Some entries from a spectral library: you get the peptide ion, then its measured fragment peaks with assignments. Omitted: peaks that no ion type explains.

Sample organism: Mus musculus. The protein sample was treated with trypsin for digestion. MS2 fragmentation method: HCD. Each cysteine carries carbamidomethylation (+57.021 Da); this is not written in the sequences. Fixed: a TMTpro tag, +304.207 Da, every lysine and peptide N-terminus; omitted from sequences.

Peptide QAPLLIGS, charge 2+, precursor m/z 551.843
ion at 143.1180, 11 (int. IG-CO);
ion at 145.0608, 104 (y2-H2O);
ion at 163.0714, 28 (y2);
ion at 171.1129, 56 (int. IG);
ion at 183.1494, 17 (int. PL-CO);
ion at 199.1806, 48 (int. LL-CO);
ion at 211.1443, 18 (int. PL);
ion at 227.1755, 27 (int. LL);
ion at 258.1450, 77 (y3-H2O);
ion at 276.1556, 40 (y3);
ion at 324.2282, 17 (int. PLL);
ion at 405.2791, 11 (a1);
ion at 433.2734, 102 (b1);
ion at 476.3160, 17 (a2);
ion at 504.3105, 386 (b2);
ion at 601.3634, 20 (b3);
ion at 686.4528, 86 (a4);
ion at 714.4463, 1000 (b4);
ion at 799.5369, 78 (a5);
ion at 827.5306, 807 (b5);
ion at 940.6158, 31 (b6)
Conf.: 0.99

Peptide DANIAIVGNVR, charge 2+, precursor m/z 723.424
ion at 158.0927, 40 (y1-NH3);
ion at 175.1190, 262 (y1);
ion at 257.1608, 55 (y2-NH3);
ion at 271.1400, 47 (int. VGN);
ion at 274.1875, 44 (y2);
ion at 299.1722, 29 (int. ANI);
ion at 370.2082, 69 (int. ANIA);
ion at 371.2041, 53 (y3-NH3);
ion at 420.2418, 294 (b1);
ion at 428.2254, 57 (y4-NH3);
ion at 445.2521, 87 (y4);
ion at 491.2804, 74 (b2);
ion at 527.2926, 54 (y5-NH3);
ion at 544.3203, 110 (y5);
ion at 605.3227, 252 (b3);
ion at 657.4052, 64 (y6);
ion at 690.4123, 46 (a4);
ion at 714.4197, 94 (precursor-H2O++);
ion at 714.9107, 211 (precursor-NH3++);
ion at 718.4061, 200 (b4);
ion at 728.4413, 205 (y7);
ion at 789.4439, 434 (b5);
ion at 841.5240, 117 (y8);
ion at 902.5281, 307 (b6);
ion at 938.5433, 44 (y9-NH3);
ion at 955.5680, 140 (y9);
ion at 1001.5956, 148 (b7);
ion at 1026.6052, 1000 (y10);
ion at 1058.6215, 39 (b8);
ion at 1172.6617, 93 (b9)
Conf.: 0.99

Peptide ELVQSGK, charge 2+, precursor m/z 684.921
ion at 305.2147, 506 (tag ion);
ion at 434.2575, 1000 (b1);
ion at 451.3201, 886 (y1);
ion at 508.3428, 451 (y2);
ion at 519.3475, 133 (a2);
ion at 547.3405, 971 (b2);
ion at 595.3747, 729 (y3);
ion at 646.4102, 898 (b3);
ion at 706.4064, 233 (y4-NH3);
ion at 723.4324, 982 (y4);
ion at 746.4696, 151 (a4);
ion at 774.4695, 480 (b4);
ion at 822.4992, 750 (y5);
ion at 861.4983, 242 (b5);
ion at 935.5840, 412 (y6)
Conf.: 0.99

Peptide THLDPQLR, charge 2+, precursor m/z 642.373
ion at 158.0923, 13 (y1-NH3);
ion at 175.1190, 64 (y1);
ion at 226.1185, 38 (int. PQ);
ion at 305.2139, 18 (tag ion);
ion at 339.2029, 11 (int. PQL);
ion at 386.2203, 13 (b4++);
ion at 406.2621, 51 (b1);
ion at 495.3043, 10 (y4-H2O);
ion at 496.2877, 53 (y4-NH3);
ion at 498.7751, 17 (b6++);
ion at 513.3144, 1000 (y4);
ion at 543.3220, 32 (b2);
ion at 628.4108, 11 (a3);
ion at 633.8625, 13 (precursor-NH3++);
ion at 656.4062, 30 (b3);
ion at 741.4243, 14 (y6);
ion at 753.4226, 11 (b4-H2O);
ion at 771.4324, 597 (b4);
ion at 878.4846, 31 (y7);
ion at 996.5421, 11 (b6)
Conf.: 0.99